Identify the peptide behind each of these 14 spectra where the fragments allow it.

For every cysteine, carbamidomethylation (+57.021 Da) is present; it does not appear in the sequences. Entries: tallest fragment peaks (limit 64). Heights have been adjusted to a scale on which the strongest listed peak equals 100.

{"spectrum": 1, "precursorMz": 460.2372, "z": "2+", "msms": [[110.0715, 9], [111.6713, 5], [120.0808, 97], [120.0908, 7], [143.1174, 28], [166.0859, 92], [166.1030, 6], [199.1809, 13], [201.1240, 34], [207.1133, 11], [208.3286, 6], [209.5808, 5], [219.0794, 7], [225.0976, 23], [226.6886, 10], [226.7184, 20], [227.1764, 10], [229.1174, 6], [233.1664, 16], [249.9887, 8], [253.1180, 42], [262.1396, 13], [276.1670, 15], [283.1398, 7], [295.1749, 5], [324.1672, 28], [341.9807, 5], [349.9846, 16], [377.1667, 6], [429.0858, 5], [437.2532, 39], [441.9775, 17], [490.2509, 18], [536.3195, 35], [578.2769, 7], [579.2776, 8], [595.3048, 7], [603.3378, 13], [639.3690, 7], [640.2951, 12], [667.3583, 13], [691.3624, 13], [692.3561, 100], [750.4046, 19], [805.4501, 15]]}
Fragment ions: 166.09 y1; 253.12 y2; 225.10 b2; 324.17 b3; 437.25 b4; 536.32 b5; 667.36 b6; 219.08 internal-MS; 110.07 imm(H); 120.08 imm(F)
Likeliest peptide: SHVLVMSF
Match probability: 99%

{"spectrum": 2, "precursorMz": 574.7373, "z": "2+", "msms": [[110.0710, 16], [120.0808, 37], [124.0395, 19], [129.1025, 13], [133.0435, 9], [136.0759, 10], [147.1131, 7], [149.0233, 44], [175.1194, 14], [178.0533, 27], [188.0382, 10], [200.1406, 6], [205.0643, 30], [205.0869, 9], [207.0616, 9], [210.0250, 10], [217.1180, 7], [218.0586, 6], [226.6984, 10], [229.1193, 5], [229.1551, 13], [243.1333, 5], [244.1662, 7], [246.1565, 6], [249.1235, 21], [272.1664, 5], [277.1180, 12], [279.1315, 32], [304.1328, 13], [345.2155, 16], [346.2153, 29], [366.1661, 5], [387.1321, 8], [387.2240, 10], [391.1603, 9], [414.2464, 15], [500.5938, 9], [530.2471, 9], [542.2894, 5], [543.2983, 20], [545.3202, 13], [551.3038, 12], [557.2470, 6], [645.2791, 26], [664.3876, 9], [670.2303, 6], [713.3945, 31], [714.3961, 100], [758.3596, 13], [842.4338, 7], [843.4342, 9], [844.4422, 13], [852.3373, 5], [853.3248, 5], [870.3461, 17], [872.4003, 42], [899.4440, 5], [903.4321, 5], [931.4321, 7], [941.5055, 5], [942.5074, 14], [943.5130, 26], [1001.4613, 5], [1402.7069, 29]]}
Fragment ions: 279.13 y2; 366.17 y3; 931.43 y8; 218.06 b2; 670.23 b6; 870.35 b8; 852.34 b8-H2O; 133.04 a1; 110.07 imm(H); 136.08 imm(Y)
Likeliest peptide: CGEEGHLSPY
Match probability: 55%

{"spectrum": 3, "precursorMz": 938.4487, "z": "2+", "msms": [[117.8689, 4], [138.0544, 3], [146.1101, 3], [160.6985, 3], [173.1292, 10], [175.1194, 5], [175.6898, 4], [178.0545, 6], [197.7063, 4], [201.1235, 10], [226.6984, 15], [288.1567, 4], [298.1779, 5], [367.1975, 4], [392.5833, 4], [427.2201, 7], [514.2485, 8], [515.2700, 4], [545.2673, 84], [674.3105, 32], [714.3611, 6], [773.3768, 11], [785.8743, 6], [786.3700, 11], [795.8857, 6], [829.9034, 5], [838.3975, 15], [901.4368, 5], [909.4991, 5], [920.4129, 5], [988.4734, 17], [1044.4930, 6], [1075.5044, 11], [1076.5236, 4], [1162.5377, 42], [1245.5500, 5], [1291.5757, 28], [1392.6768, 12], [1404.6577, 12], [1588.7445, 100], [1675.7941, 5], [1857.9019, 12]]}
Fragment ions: 175.12 y1; 545.27 y5; 674.31 y6; 773.38 y7; 901.44 y8; 988.47 y9; 1075.50 y10; 1162.54 y11; 1291.58 y12; 1404.66 y13; 1588.74 y15; 1675.79 y16; 838.40 y16^2; 201.12 b2; 288.16 b3; 714.36 b7; 785.87 y15-H2O^2; 786.37 y15-NH3^2; 367.20 b4-H2O; 173.13 a2; 298.18 internal-LSP; 427.22 internal-PSLE; 514.25 internal-PSLES
Likeliest peptide: SLSPSLESSSQVEPGTDR
Match probability: 99%

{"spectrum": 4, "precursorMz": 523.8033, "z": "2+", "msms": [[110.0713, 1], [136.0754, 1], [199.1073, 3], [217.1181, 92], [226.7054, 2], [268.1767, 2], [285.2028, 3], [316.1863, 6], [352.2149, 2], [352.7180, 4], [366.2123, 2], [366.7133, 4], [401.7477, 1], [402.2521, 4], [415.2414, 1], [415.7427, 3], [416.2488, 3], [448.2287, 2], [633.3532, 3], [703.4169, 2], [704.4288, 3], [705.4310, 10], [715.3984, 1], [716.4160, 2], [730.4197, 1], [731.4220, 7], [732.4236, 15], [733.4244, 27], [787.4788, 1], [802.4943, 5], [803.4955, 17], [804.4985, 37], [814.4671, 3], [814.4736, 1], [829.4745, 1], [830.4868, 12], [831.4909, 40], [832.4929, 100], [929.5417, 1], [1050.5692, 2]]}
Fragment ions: 217.12 y2; 316.19 y3; 285.20 b2; 731.42 b6; 366.21 b6^2; 830.49 b7; 415.74 b7^2; 199.11 y2-H2O; 268.18 b2-NH3; 802.49 a7; 136.08 imm(Y)
Likeliest peptide: KRPSYVVPT
Match probability: 30%

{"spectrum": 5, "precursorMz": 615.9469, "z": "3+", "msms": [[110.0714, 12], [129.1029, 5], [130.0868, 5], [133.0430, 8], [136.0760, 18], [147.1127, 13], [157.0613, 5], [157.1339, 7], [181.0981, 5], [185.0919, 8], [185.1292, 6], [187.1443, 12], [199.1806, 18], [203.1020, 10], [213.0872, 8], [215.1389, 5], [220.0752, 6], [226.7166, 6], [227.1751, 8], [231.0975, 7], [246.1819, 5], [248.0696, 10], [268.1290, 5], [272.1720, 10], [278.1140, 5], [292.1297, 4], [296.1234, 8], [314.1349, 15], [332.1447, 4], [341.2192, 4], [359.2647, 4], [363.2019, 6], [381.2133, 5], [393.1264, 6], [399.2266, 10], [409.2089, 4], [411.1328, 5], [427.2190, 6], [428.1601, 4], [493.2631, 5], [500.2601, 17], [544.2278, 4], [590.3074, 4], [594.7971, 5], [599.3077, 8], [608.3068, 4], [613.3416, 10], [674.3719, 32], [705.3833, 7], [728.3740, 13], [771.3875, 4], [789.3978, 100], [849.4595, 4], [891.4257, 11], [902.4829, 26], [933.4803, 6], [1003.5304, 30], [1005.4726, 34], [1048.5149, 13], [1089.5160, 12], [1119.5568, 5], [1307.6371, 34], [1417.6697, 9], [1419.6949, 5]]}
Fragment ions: 849.46 y8; 1307.64 y12; 248.07 b2; 411.13 b3; 1417.67 y13-H2O; 393.13 b3-H2O; 133.04 a1; 220.08 a2; 110.07 imm(H); 136.08 imm(Y)
Likeliest peptide: CSYQPTMEGVHTVHVT
Match probability: 60%
Alternatives: WPEVDDDSIEDLGEVK, 15%

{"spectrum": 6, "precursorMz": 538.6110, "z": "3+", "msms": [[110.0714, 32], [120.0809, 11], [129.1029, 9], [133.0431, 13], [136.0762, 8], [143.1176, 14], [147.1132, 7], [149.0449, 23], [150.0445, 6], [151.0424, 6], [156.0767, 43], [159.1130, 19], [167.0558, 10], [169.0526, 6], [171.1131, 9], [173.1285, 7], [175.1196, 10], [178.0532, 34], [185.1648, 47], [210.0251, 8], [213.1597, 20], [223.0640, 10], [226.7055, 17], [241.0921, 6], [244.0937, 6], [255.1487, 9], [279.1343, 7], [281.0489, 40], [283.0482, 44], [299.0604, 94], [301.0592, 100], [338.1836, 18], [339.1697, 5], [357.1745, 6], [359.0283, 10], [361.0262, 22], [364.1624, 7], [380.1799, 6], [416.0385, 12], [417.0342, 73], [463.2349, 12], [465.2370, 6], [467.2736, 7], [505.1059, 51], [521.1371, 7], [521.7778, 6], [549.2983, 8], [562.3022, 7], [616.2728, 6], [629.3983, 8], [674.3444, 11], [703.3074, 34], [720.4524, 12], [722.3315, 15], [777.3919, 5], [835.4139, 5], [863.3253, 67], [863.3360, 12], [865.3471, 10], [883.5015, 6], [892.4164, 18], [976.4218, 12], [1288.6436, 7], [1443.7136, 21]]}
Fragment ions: none
Likeliest peptide: unassigned

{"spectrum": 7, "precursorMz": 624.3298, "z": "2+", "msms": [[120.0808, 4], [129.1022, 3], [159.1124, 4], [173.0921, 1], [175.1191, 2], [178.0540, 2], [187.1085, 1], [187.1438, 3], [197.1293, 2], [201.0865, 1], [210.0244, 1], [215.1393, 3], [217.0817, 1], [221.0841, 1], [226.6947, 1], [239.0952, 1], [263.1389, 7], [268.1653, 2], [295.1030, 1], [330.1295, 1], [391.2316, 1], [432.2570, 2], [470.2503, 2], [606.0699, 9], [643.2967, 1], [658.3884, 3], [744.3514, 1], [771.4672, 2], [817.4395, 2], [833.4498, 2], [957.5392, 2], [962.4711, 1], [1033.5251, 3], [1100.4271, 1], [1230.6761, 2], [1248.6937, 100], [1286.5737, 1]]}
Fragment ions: 263.14 y2; 391.23 y3; 833.45 y7; 962.47 y8; 1033.53 y9; 215.14 b2; 744.35 b7; 197.13 b2-H2O; 268.17 b3-H2O; 187.14 a2; 120.08 imm(F)
Likeliest peptide: LTAEAEELKPF
Match probability: 99%

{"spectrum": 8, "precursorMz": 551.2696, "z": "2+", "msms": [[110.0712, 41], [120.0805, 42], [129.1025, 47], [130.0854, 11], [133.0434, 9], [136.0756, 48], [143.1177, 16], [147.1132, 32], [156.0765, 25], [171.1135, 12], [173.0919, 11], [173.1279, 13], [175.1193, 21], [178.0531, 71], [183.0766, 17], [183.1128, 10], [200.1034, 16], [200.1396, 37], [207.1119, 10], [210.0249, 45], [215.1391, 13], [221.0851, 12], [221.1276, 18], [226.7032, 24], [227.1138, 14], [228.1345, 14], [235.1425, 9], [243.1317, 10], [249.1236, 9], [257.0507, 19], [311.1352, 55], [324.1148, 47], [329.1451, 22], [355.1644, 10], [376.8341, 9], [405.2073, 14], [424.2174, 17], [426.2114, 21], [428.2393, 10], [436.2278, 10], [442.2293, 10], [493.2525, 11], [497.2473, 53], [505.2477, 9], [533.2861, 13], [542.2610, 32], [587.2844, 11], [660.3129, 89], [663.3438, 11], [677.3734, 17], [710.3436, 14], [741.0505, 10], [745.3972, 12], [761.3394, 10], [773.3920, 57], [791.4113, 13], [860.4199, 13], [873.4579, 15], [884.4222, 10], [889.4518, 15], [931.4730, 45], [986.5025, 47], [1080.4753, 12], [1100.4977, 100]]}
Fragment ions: 156.08 y1; 227.11 y2; 426.21 y4; 497.25 y5; 249.12 y5^2; 660.31 y6; 773.39 y7; 329.15 b3; 442.23 b4; 884.42 y8-NH3; 183.08 b2-H2O; 311.14 b3-H2O; 424.22 b4-H2O; 587.28 b5-H2O; 173.09 a2; 542.26 precursor-H2O^2; 110.07 imm(H); 136.08 imm(Y)
Likeliest peptide: EAQLYAAQAH
Match probability: 99%

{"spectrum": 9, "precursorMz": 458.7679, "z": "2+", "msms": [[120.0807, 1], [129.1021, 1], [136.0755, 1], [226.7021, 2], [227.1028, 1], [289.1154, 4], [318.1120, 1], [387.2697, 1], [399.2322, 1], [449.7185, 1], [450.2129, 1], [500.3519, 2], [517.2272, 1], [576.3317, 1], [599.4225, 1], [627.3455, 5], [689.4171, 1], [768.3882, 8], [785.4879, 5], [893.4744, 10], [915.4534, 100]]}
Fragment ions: 387.27 y3; 500.35 y4; 599.42 y5; 785.49 y7; 318.11 b3
Likeliest peptide: MGEVLLVR
Match probability: 85%

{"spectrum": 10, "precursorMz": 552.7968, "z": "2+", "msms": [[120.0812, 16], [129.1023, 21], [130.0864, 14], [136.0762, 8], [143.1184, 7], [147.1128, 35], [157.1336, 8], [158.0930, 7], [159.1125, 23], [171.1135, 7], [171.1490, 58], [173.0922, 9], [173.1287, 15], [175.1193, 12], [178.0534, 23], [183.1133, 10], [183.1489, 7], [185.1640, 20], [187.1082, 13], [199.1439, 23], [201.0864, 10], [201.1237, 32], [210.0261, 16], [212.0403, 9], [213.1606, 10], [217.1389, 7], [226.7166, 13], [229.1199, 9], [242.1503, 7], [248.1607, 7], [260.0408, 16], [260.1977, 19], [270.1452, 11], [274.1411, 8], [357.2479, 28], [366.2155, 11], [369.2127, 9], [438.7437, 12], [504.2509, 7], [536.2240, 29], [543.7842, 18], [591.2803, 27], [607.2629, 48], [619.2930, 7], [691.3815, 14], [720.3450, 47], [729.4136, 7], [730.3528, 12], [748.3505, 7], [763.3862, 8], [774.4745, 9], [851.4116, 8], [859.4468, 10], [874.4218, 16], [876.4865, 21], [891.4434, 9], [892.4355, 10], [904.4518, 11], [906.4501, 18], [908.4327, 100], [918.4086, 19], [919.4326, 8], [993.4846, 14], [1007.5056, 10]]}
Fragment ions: 147.11 y1; 260.20 y2; 357.25 y3; 729.41 y6; 876.49 y7; 438.74 y7^2; 229.12 b2; 748.35 b6; 129.10 y1-H2O; 130.09 y1-NH3; 859.45 y7-NH3; 730.35 b6-H2O; 201.12 a2; 120.08 imm(F)
Likeliest peptide: EVFEKDPIK
Match probability: 90%

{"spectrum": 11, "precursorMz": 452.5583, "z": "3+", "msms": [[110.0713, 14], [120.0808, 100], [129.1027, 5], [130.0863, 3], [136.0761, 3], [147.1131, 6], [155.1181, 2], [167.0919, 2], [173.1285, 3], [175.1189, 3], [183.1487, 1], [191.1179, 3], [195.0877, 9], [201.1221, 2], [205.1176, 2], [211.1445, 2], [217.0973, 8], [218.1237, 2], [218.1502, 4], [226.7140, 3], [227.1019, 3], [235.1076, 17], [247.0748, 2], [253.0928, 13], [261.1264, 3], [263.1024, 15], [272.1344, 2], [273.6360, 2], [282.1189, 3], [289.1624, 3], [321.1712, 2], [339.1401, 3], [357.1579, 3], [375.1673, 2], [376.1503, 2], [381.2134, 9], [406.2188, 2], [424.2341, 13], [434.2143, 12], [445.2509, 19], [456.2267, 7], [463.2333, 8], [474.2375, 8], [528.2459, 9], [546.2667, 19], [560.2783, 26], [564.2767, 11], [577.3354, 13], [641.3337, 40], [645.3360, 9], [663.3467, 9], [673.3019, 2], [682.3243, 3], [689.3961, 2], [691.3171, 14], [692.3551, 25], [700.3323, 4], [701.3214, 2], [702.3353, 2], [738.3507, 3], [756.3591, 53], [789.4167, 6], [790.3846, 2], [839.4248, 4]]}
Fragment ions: 175.12 y1; 289.16 y2; 445.25 y4; 560.28 y5; 691.32 y6; 790.38 y7; 253.09 b2; 463.23 b4; 564.28 b5; 663.35 b6; 272.13 y2-NH3; 673.30 y6-H2O; 546.27 b5-H2O; 273.64 b5-H2O^2; 645.34 b6-H2O; 110.07 imm(H)
Likeliest peptide: HDPLTVMDGVNR selected as M+2
Match probability: 99%

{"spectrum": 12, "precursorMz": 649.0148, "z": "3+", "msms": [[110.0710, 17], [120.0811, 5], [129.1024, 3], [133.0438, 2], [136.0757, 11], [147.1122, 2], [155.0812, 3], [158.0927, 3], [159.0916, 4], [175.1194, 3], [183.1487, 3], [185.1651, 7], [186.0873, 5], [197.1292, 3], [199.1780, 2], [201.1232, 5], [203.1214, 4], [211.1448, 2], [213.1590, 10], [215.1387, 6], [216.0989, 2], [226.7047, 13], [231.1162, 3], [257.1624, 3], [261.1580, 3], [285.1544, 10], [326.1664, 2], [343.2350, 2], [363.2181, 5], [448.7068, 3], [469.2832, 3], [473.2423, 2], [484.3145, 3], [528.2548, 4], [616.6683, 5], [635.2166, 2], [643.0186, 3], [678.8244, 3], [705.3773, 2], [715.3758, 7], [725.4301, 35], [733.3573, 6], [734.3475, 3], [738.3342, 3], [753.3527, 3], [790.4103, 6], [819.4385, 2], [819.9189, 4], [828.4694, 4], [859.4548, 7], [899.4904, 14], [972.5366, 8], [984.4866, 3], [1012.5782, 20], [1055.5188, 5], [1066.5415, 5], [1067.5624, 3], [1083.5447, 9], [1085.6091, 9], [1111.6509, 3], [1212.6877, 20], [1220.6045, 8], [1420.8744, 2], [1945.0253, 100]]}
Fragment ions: 175.12 y1; 725.43 y7; 363.22 y7^2; 1212.69 y12; 819.44 y15^2; 616.67 y17^3; 733.36 b6; 984.49 b9; 1083.54 b10; 1220.60 b11; 158.09 y1-NH3; 643.02 precursor-H2O^3; 1945.03 precursor; 473.24 internal-PLDF; 110.07 imm(H); 120.08 imm(F); 136.08 imm(Y)
Likeliest peptide: PPLDFYPPGVHPSGLVPR
Match probability: 45%

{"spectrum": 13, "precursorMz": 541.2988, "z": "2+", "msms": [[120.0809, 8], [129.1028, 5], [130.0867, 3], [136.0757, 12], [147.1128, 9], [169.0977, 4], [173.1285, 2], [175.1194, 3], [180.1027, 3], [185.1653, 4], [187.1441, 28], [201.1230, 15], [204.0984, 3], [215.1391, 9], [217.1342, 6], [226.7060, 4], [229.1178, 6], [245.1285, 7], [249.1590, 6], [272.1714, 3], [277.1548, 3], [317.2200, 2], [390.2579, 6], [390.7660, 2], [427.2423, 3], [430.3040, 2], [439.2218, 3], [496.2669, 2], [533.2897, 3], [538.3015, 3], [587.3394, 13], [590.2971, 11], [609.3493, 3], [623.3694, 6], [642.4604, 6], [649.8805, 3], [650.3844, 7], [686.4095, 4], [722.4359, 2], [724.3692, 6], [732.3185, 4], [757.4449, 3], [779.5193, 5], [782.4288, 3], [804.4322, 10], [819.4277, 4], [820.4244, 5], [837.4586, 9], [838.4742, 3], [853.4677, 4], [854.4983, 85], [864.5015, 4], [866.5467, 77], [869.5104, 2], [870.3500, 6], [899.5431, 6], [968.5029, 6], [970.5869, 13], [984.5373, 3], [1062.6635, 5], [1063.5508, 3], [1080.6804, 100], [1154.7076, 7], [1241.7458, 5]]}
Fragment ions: 175.12 y1; 272.17 y2; 496.27 y4; 609.35 y5; 724.37 y6; 837.46 y7; 984.54 y8; 245.13 b2; 820.42 y7-NH3; 217.13 a2; 120.08 imm(F)
Likeliest peptide: PFLDLSHPR
Match probability: 85%

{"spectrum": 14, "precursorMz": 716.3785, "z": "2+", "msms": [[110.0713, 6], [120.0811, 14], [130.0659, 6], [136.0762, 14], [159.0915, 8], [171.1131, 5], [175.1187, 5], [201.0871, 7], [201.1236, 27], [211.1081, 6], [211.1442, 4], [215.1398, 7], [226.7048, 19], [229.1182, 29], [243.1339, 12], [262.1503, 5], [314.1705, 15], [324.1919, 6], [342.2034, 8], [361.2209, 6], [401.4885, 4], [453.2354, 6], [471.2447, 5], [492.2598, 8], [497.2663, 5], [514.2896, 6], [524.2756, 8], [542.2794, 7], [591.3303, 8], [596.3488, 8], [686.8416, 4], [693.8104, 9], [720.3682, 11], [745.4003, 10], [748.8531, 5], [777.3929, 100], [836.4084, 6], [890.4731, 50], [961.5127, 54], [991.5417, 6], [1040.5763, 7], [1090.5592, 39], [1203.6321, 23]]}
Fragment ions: 175.12 y1; 262.15 y2; 361.22 y3; 492.26 y4; 591.33 y5; 720.37 y6; 777.39 y7; 890.47 y8; 961.51 y9; 1090.56 y10; 1203.63 y11; 229.12 b2; 342.20 b3; 471.24 b4; 542.28 b5; 211.11 b2-H2O; 324.19 b3-H2O; 453.24 b4-H2O; 524.28 b5-H2O; 201.12 a2; 514.29 a5; 171.11 internal-LG; 201.09 internal-EA; 215.14 internal-LE-CO; 243.13 internal-LE; 314.17 internal-LEA
Likeliest peptide: EVLEALGEVMVSR
Match probability: 99%

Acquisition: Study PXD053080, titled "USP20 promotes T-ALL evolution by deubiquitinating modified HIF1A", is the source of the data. The specimen is from Homo sapiens. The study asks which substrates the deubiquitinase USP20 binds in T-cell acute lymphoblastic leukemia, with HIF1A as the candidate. The protease used was trypsin. The experiment used Orbitrap Exploris 480 as its mass spectrometer. The peak lists were processed by MaxQuant, which moves fragments of known charge to their 1+ m/z.